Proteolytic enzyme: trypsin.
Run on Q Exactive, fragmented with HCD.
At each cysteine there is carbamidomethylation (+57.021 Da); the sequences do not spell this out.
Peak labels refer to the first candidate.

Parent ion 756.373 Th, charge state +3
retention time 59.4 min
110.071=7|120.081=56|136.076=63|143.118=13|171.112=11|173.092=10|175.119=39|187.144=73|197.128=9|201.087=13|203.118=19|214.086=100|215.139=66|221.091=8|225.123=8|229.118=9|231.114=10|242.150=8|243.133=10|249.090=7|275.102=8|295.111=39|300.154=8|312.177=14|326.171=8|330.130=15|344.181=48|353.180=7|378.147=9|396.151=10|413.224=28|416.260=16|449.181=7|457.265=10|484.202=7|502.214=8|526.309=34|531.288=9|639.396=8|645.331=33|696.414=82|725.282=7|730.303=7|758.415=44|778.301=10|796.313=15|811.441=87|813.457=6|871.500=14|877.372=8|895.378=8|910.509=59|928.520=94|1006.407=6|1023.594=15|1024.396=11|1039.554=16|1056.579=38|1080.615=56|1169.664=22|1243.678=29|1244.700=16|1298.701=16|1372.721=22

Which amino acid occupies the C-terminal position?
Arginine (R).

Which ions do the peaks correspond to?
175.119 -> y1 +R, 312.177 -> y2 +H, 413.224 -> y3 +T, 526.309 -> y4 +L, 639.396 -> y5 +I, 696.414 -> y6 +G, 811.441 -> y7 +D, 910.509 -> y8 +V, 1023.594 -> y9 +L, 1080.615 -> y10 +G, 1243.678 -> y11 +Y, 1372.721 -> y12 +E, 295.111 -> b2 +FM(ox), 725.282 -> b6, 796.313 -> b7 +A, 895.378 -> b8 +V, 231.114 -> b2-CH4SO, 378.147 -> b3-H2O, 449.181 -> b4-H2O, 778.301 -> b7-H2O, 877.372 -> b8-H2O, 143.118 -> int. AV-CO, 171.112 -> int. AV, 173.092 -> int. TA, 187.144 -> int. LT-CO, 197.128 -> int. LT-H2O, 201.087 -> int. AE, 215.139 -> int. LT, 221.091 -> int. YG, 229.118 -> int. VE, 249.090 -> int. M(ox)T, 300.154 -> int. EAV, 330.130 -> int. AEE, 110.071 -> imm. H, 120.081 -> imm. F, 136.076 -> imm. Y

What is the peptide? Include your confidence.
FM(ox)TAEEAVEYGLVDGILTHR [0.99]

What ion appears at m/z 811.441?
The signal at m/z 811.441 corresponds to y7, namely the last 7 residues (DGILTHR), charge 1+.

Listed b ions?
b2, b6, b7 and b8.

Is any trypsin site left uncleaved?
Zero missed sites.